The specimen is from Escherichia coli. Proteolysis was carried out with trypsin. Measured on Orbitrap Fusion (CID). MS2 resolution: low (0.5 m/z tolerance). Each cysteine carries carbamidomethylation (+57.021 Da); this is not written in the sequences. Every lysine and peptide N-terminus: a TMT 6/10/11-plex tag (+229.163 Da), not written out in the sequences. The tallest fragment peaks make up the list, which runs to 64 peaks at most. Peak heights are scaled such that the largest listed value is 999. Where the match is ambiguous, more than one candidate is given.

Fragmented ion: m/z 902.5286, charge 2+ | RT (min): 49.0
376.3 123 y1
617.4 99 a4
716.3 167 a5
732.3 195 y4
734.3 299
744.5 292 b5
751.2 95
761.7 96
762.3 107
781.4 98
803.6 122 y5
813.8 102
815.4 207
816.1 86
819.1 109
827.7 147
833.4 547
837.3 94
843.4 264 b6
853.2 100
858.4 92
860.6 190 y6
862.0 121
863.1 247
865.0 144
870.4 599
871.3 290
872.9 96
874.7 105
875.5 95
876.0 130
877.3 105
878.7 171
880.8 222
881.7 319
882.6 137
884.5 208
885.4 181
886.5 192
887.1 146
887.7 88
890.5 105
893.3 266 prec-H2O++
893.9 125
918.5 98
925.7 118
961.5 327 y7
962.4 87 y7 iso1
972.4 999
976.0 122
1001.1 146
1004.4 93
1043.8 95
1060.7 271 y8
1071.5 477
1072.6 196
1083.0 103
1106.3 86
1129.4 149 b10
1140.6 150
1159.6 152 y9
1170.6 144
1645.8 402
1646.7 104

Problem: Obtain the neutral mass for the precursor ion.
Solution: From (m/z − 1.00728) × 2 we get 1803.043 Da.

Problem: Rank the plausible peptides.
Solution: AENTVVTGAGWLK (confidence 99%)

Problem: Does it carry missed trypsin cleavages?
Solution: Missed cleavages: none.

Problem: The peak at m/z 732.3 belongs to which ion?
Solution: The peak at m/z 732.3 is the ion y4, which here means the last 4 residues (GWLK), charge 1+.